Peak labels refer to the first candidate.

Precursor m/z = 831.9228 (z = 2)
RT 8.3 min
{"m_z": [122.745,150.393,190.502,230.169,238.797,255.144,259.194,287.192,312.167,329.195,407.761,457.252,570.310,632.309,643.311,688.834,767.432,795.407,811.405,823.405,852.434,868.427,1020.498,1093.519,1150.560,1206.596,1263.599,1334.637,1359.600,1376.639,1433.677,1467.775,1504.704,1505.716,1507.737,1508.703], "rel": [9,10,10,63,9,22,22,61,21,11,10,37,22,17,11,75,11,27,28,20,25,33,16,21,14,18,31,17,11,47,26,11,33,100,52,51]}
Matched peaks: y_3 at 329.195, y_4 at 457.252, y_6 at 643.311, y_8 at 811.405, y_9 at 868.427, y_11 at 1093.519, y_12 at 1150.560, y_13 at 1263.599, y_13 2+ at 632.309, y_14 at 1376.639, y_14 2+ at 688.834, b_1 at 287.192, b_4 at 570.310, b_6 at 795.407, b_7 at 852.434, b_11 at 1206.596, b_12 at 1334.637, y_2-NH3 at 255.144, y_3-NH3 at 312.167, a_1 at 259.194, parent-NH3 2+ at 823.405, intact tag at 230.169
Putative peptide: [TMT6plex]-GP[Oxidation]P[Oxidation]GPQGPAGEQGPR
Reliability: highly likely, 90%
Lower-ranked matches: n/a
Elemental formula: C67[13C]4H112N21[15N]O24
Monoisotopic mass: 1661.8324 Da
Explained intensity: 64%
Bond coverage: 9 of 14
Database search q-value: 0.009
Organism: Homo sapiens
Observed mass: 1661.831 Da

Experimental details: The analysed material came from Homo sapiens. Conditions of this sample: material: vitreous humor. Protein cleavage by trypsin. Fragmentation: HCD; instrument: Orbitrap Exploris 480.